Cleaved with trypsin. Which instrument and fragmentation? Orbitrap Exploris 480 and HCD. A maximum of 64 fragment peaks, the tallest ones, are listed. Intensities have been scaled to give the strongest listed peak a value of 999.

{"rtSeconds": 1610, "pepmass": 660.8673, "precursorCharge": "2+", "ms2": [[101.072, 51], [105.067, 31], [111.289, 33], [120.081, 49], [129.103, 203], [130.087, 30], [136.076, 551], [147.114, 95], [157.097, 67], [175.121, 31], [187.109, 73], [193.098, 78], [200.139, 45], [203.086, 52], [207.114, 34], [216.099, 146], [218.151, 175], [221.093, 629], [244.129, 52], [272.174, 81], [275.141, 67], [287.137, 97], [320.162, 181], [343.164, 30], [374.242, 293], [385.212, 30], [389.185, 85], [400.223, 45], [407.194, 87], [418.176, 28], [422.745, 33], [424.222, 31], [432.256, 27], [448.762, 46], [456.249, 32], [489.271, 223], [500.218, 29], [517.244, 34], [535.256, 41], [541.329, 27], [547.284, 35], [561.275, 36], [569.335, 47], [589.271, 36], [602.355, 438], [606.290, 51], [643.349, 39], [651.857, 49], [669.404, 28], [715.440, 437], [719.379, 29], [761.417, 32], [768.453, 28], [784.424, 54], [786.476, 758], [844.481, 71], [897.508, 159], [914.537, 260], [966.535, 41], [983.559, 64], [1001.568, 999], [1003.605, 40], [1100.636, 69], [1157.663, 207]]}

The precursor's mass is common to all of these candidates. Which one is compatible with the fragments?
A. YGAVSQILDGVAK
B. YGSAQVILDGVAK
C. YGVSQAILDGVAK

Select C (YGVSQAILDGVAK). How many b and y ions does each candidate match? 11 for A, 11 for B and 17 for C.

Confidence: very strong, 99%
Interpreted peaks: 147.114 -> y1, 218.151 -> y2, 374.242 -> y4, 489.271 -> y5, 602.355 -> y6, 715.440 -> y7, 786.476 -> y8, 914.537 -> y9, 1001.568 -> y10, 1100.636 -> y11, 1157.663 -> y12, 221.093 -> b2, 320.162 -> b3, 407.194 -> b4, 535.256 -> b5, 606.290 -> b6, 719.379 -> b7, 129.103 -> y1-H2O, 130.087 -> y1-NH3, 200.139 -> y2-H2O, 897.508 -> y9-NH3, 448.762 -> y9-H2O 2+, 983.559 -> y10-H2O, 389.185 -> b4-H2O, 517.244 -> b5-H2O, 589.271 -> b6-NH3, 193.098 -> a2, 651.857 -> prec-H2O 2+, 157.097 -> int. GV, 187.109 -> int. VS, 216.099 -> int. SQ, 244.129 -> int. GVS, 287.137 -> int. SQA, 343.164 -> int. DGVA, 385.212 -> int. LDGV, 400.223 -> int. SQAI, 101.072 -> immonium Q, 136.076 -> immonium Y